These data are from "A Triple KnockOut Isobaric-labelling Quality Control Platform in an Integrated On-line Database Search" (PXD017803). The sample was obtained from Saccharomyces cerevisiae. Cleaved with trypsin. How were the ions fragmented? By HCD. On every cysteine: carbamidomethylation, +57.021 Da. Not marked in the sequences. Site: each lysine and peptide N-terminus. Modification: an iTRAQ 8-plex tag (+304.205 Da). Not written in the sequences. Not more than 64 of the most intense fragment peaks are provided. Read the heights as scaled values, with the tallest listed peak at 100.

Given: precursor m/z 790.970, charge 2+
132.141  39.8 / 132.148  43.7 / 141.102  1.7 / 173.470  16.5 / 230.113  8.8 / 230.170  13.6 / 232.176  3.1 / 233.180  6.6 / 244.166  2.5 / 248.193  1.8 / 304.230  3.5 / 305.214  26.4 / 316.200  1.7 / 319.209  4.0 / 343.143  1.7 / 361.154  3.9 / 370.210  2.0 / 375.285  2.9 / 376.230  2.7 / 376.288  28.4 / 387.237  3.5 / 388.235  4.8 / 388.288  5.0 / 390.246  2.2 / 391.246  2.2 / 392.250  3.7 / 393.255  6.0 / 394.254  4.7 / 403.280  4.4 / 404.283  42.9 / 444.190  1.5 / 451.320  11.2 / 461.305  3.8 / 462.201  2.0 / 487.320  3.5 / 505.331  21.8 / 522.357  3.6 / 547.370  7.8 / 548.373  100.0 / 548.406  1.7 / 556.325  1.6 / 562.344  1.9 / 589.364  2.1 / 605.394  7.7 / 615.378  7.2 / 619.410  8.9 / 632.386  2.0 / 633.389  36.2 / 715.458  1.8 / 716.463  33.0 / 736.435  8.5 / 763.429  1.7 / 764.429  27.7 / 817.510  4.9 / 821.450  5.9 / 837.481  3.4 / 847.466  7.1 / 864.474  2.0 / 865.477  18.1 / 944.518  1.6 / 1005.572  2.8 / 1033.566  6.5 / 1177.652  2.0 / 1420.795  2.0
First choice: VTQMTPAPK
Confidence: 99%
Alternatives: n/a
Mods: only the fixed ones | Molecular formula: C56[13C]14H121N17[15N]2O19S | Share of listed intensity explained: 66% | Cleavages seen: 8 of 8 | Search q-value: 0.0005 | Source protein: Large ribosomal subunit protein eL36B (RPL36B, O14455) | Position in protein: 17-25 | Taxon: Saccharomyces cerevisiae | Measured neutral mass: 1579.925 Da
Identified fragments: int(TQ) at 230.11, tag ion at 305.21, int(TQM-H2O) at 343.14, int(TQM) at 361.15, a1 at 376.29, b1 at 404.28, y1 at 451.32, int(TQMT) at 462.20, b2-H2O at 487.32, b2 at 505.33, y2 at 548.37, a3 at 605.39, b3-H2O at 615.38, y3 at 619.41, b3 at 633.39, y4 at 716.46, a4 at 736.44, b4 at 764.43, y5 at 817.51, a5 at 837.48, b5-H2O at 847.47, b5 at 865.48, b6-H2O at 944.52, a7 at 1005.57, b7 at 1033.57, y8 at 1177.65